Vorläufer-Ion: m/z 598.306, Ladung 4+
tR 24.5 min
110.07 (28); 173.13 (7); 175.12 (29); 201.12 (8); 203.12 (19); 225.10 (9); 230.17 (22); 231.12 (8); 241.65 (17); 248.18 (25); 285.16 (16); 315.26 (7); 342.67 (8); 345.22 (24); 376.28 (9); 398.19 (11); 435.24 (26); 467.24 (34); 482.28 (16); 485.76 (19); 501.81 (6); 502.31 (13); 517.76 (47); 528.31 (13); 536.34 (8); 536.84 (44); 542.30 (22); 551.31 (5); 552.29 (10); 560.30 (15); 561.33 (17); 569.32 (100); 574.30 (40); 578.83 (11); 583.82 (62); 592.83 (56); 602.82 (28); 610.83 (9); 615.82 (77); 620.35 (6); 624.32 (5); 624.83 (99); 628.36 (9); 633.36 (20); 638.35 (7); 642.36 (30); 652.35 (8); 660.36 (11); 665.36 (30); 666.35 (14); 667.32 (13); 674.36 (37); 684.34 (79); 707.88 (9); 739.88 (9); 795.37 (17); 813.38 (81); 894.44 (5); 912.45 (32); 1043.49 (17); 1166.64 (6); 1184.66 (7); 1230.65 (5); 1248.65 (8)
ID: (+229.16)-M(+15.99)RPSTDTITVMVEN(+0.98)SHGLR
Probability: 90%
Could also be: (+229.16)-MRP(+15.99)STDTITVMVEN(+0.98)SHGLR - 5%
Same sequence; the site is what is uncertain.
Molecular formula: C96[13C]4H169N28[15N]O34S2
Explained intensity: 65%
Bond coverage: 12 of 18
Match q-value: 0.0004
Measured neutral mass: 2389.195 Da
Order not shown by the fragments: M1-D6, G17-L18
Labelled peaks (best match):
110.07 (28) "H immonium"; 173.13 (7) "int TV-CO"; 175.12 (29) "y1"; 201.12 (8) "int TV"; 203.12 (19) "int VM-CO"; 225.10 (9) "int SH"; 230.17 (22) "whole tag"; 231.12 (8) "int VM"; 241.65 (17) "y4++"; 248.18 (25) "unknown"; 285.16 (16) "y5++"; 315.26 (7) "unknown"; 342.67 (8) "y6++"; 345.22 (24) "y3"; 376.28 (9) "unknown"; 398.19 (11) "y7-H2O++"; 435.24 (26) "unknown"; 467.24 (34) "b6++"; 482.28 (16) "y4"; 485.76 (19) "unknown"; 501.81 (6) "unknown"; 502.31 (13) "unknown"; 517.76 (47) "b7++"; 528.31 (13) "unknown"; 536.34 (8) "unknown"; 536.84 (44) "unknown"; 542.30 (22) "unknown"; 551.31 (5) "y5-H2O"; 552.29 (10) "y5-NH3"; 560.30 (15) "unknown"; 561.33 (17) "unknown"; 569.32 (100) "y5"; 574.30 (40) "b8++"; 578.83 (11) "unknown"; 583.82 (62) "unknown"; 592.83 (56) "unknown"; 602.82 (28) "unknown"; 610.83 (9) "unknown"; 615.82 (77) "b9-H2O++"; 620.35 (6) "unknown"; 624.32 (5) "unknown"; 624.83 (99) "b9++"; 628.36 (9) "unknown"; 633.36 (20) "unknown"; 638.35 (7) "unknown"; 642.36 (30) "unknown"; 652.35 (8) "unknown"; 660.36 (11) "unknown"; 665.36 (30) "b10-H2O++"; 666.35 (14) "unknown"; 667.32 (13) "y6-NH3"; 674.36 (37) "b10++"; 684.34 (79) "y6"; 707.88 (9) "unknown"; 739.88 (9) "b11++"; 795.37 (17) "y7-H2O"; 813.38 (81) "y7"; 894.44 (5) "y8-H2O"; 912.45 (32) "y8"; 1043.49 (17) "y9"; 1166.64 (6) "unknown"; 1184.66 (7) "unknown"; 1230.65 (5) "unknown"; 1248.65 (8) "b9"

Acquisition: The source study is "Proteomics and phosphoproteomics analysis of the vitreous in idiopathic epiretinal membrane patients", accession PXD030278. Sample species: Homo sapiens. Experimental condition: material: vitreous humor. The proteins underwent trypsin digestion. Fragment spectra were generated by HCD and measured on Orbitrap Exploris 480.